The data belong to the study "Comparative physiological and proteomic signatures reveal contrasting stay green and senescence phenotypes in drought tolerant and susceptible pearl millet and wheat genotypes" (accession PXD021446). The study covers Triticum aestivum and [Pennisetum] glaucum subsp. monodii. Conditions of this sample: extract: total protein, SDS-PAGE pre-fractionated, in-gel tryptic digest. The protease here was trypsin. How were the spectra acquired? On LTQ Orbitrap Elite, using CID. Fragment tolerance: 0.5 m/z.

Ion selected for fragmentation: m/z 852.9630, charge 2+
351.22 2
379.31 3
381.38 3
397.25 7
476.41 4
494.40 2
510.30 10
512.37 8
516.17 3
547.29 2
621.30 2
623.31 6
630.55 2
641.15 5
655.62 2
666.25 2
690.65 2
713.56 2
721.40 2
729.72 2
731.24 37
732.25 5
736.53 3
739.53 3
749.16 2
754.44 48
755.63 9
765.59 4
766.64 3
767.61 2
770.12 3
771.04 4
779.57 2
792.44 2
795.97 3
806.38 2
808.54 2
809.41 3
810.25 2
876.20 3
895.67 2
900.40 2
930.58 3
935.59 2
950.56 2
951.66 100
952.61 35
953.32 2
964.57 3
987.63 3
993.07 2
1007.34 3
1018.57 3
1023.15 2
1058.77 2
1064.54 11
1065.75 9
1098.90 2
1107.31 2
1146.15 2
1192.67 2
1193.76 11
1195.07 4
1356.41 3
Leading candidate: EDPGLELPPAVDALIR
Match confidence: 90%
Modifications: none | Chemical formula: C76H125N19O25 | Theoretical neutral mass: 1703.9094 Da | Mass error: +1.2 ppm | Share of listed intensity explained: 66% | Observed mass: 1703.911 Da | Stretches of unproven order: E1-D2, P3-L5, P8-R16
Peak annotations: y(9) = 951.66; b(7) = 754.44; y(14) 2+ = 731.24; y(9) 13C = 952.61; y(11) = 1193.76; y(10) = 1064.54; b(7) 13C = 755.63; b(5) = 512.37; b(6)-H2O = 623.31; y(9) 2+ = 476.41; b(9)-H2O = 930.58; b(7)-H2O = 736.53; y(7)-H2O = 739.53; b(5)-H2O = 494.40